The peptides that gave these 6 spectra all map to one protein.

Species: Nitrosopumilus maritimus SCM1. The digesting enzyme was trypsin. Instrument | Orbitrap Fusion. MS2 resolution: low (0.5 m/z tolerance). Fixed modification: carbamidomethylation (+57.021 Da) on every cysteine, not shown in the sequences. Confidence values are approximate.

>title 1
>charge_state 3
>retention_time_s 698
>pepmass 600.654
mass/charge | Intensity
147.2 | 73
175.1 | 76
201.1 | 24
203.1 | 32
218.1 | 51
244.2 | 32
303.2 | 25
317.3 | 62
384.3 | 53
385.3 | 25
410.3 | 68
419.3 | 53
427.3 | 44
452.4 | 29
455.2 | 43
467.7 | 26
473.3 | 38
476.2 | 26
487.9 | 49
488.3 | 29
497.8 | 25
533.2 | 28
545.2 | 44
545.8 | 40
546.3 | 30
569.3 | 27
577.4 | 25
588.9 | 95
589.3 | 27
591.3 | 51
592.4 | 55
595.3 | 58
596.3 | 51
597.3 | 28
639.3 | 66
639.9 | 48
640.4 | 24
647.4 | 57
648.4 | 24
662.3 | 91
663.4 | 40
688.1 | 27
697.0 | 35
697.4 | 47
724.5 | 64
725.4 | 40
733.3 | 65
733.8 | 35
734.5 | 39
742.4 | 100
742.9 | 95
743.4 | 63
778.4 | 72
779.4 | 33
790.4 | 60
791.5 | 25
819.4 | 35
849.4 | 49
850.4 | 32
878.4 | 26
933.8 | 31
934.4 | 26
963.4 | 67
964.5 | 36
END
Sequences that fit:
#1 INRPDKLNAMNTDVAK	near certain
Ions assigned:
742.4: b_13++
147.2: y_1
778.4: y_7
963.4: y_9
724.5: b_6
317.3: y_3
647.4: y_6
384.3: b_3
419.3: b_7++
218.1: y_2
849.4: y_8
964.5: y_9 13C
779.4: y_7 13C
850.4: y_8 13C
533.2: y_5
476.2: b_8++
577.4: b_10++
201.1: y_2-NH3
648.4: y_6 13C

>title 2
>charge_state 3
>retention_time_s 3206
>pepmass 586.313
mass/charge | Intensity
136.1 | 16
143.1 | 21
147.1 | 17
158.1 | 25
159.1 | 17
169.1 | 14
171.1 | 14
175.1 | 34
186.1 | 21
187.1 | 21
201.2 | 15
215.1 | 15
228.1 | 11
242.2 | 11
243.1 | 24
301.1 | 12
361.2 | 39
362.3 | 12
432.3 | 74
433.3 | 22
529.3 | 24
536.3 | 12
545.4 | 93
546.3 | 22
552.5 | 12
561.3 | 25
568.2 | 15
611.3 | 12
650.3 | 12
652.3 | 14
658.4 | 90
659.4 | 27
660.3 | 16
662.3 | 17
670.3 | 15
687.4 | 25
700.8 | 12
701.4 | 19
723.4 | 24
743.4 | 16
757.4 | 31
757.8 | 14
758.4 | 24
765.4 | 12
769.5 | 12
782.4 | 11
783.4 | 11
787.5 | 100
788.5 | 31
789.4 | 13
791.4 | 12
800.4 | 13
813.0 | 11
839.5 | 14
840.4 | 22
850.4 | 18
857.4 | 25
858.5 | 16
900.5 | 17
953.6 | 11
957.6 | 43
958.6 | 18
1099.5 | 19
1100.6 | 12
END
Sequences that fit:
#1 NADLDTGLGLEILAWR	near certain
Ions assigned:
787.5: y_6
545.4: y_4
658.4: y_5
432.3: y_3
957.6: y_8
361.2: y_2
175.1: y_1
788.5: y_6 13C
659.4: y_5 13C
687.4: b_7
158.1: a_2 or y_1-NH3
857.4: b_9
529.3: b_5
433.3: y_3 13C
546.3: y_4 13C
186.1: b_2
1099.5: b_11
958.6: y_8 13C
159.1: imm W
900.5: y_7
858.5: b_9 13C
670.3: b_7-NH3
839.5: b_9-H2O
169.1: b_2-NH3
800.4: b_8
301.1: b_3
362.3: y_2 13C
1100.6: b_11 13C
782.4: b_8-H2O

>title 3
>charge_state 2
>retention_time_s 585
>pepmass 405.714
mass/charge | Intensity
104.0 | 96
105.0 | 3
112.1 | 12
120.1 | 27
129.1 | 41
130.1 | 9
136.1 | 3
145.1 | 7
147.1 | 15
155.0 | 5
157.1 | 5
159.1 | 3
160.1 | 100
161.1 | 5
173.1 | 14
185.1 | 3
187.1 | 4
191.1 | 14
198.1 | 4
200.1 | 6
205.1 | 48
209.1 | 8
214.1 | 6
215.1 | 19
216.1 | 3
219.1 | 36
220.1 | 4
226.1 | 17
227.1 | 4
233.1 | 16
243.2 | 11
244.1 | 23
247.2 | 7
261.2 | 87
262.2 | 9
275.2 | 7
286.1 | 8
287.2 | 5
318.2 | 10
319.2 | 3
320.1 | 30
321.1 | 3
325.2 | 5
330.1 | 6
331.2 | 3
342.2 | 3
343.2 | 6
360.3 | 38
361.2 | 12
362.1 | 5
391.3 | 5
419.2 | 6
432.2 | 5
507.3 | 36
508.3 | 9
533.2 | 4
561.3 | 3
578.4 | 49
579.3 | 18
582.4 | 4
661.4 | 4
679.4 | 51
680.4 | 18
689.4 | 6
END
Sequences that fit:
#1 MTAFVNK	near certain
Ions assigned:
261.2: y_2
679.4: y_6
578.4: y_5
205.1: a_2
129.1: y_1-H2O
360.3: y_3
507.3: y_4
120.1: imm F
244.1: y_2-NH3
215.1: b_2-H2O
579.3: y_5 13C
680.4: y_6 13C
233.1: b_2
147.1: y_1
361.2: y_3 13C
243.2: y_2-H2O
508.3: y_4 13C
286.1: b_3-H2O
661.4: y_6-H2O
342.2: y_3-H2O
561.3: y_5-NH3

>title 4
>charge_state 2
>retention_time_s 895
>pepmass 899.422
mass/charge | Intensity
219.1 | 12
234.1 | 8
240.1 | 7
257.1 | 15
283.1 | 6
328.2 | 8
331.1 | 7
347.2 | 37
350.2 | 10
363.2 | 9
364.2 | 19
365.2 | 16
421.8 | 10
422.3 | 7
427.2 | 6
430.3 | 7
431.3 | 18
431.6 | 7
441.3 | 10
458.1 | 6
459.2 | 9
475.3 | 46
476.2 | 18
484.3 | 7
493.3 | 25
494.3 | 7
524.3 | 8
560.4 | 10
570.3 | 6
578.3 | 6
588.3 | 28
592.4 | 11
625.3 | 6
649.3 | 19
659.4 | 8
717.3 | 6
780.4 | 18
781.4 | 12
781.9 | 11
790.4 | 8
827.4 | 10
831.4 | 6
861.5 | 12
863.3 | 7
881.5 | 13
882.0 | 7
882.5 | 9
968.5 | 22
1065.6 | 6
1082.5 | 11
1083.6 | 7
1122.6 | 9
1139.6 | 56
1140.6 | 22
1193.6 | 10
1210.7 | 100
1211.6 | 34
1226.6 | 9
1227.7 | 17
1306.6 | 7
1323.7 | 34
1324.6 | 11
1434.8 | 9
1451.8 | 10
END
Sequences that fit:
#1 M[+15.9949]AQQIAGNSTMGVQMSK	near certain
Ions assigned:
1210.7: y_12
1139.6: y_11
475.3: b_4
347.2: b_3
1323.7: y_13
1211.6: y_12 13C
588.3: b_5
493.3: y_4
968.5: y_9
1140.6: y_11 13C
649.3: y_6
780.4: y_7
476.2: b_4 13C
365.2: y_3
881.5: y_8
219.1: b_2
1324.6: y_13 13C
592.4: y_5
1082.5: y_10
1193.6: y_12-NH3
1451.8: y_14
441.3: y_8++
560.4: a_5
1434.8: y_14-NH3
1122.6: y_11-NH3
234.1: y_2
659.4: b_6
790.4: y_15++
494.3: y_4 13C
1083.6: y_10 13C
863.3: y_8-H2O
1306.6: y_13-NH3
1065.6: y_10-NH3
458.1: b_4-NH3

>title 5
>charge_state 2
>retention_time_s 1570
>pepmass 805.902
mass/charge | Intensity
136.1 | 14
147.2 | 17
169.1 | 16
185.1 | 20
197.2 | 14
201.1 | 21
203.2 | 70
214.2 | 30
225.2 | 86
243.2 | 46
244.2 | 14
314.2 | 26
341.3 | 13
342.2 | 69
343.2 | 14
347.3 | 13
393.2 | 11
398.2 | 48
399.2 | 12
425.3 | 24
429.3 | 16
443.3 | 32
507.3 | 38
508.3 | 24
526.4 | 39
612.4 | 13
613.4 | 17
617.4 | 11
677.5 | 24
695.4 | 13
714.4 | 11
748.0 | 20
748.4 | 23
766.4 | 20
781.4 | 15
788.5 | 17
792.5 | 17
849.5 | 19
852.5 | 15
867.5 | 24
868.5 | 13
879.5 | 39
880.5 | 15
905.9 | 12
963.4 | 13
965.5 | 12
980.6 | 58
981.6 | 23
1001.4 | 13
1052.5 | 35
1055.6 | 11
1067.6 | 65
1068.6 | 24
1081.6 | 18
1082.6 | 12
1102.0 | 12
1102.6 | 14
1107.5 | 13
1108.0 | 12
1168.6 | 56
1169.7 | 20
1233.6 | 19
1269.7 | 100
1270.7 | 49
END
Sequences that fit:
#1 [+42.0106]-SLVTTSTSDGICTVK	near certain
Ions assigned:
1269.7: y_12
225.2: b_2-H2O
342.2: b_3
1067.6: y_10
980.6: y_9
1168.6: y_11
1270.7: y_12 13C
243.2: b_2
526.4: b_5-H2O
879.5: y_8
507.3: y_4
443.3: b_4
314.2: a_3
1068.6: y_10 13C
425.3: b_4-H2O
677.5: y_6
981.6: y_9 13C
1169.7: y_11 13C
613.4: b_6-H2O
792.5: y_7
147.2: y_1
880.5: y_8 13C
347.3: y_3
714.4: b_7-H2O

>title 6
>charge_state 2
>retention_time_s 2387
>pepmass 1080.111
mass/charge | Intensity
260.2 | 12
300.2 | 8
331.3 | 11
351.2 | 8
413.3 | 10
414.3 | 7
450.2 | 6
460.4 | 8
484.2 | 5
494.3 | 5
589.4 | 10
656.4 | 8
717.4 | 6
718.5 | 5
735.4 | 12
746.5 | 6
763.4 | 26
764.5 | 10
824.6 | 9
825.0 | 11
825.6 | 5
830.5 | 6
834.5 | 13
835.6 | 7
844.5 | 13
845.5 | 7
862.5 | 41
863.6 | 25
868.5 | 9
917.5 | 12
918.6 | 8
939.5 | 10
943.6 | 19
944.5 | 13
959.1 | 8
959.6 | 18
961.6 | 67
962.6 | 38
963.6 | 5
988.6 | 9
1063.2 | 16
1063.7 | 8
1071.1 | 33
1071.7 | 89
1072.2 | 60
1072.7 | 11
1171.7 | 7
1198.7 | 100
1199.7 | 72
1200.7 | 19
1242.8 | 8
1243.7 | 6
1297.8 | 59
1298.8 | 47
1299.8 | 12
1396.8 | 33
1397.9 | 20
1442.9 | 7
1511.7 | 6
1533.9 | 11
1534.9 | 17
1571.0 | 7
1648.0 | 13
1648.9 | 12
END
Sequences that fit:
#1 EIGLVNHVVPLASLQEEALK	near certain
Ions assigned:
1198.7: y_11
1199.7: y_11 13C
961.6: b_9
1297.8: y_12
1298.8: y_12 13C
862.5: b_8
962.6: b_9 13C
1396.8: y_13
1071.1: precursor-H2O++
763.4: b_7
863.6: b_8 13C
1397.9: y_13 13C
943.6: b_9-H2O
1648.0: y_15
844.5: b_8-H2O
834.5: a_8
735.4: a_7
917.5: y_8
260.2: y_2
1648.9: y_15 13C
331.3: y_3
1533.9: y_14
413.3: b_4
764.5: b_7 13C
589.4: y_5
824.6: y_15++
988.6: y_9
959.1: y_18++
1242.8: b_12
300.2: b_3
918.6: y_8 13C
460.4: y_4
1171.7: b_11
1442.9: b_14
1571.0: b_15
717.4: y_6
1243.7: b_12 13C
746.5: b_7-NH3
830.5: y_7
484.2: a_5
494.3: b_5-H2O

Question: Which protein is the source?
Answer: Enoyl-CoA hydratase/isomerase (Nmar_1308, A9A2G5).

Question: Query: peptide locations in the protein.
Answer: SLVTTSTSDGICTVK (2-16), INRPDKLNAMNTDVAK (17-32), EIGLVNHVVPLASLQEEALK (173-192), MAQQIAGNSTMGVQMSK (193-209), NADLDTGLGLEILAWR (217-232), MTAFVNK (244-250).

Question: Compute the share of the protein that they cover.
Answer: A total of 91 of 253 residues (36%).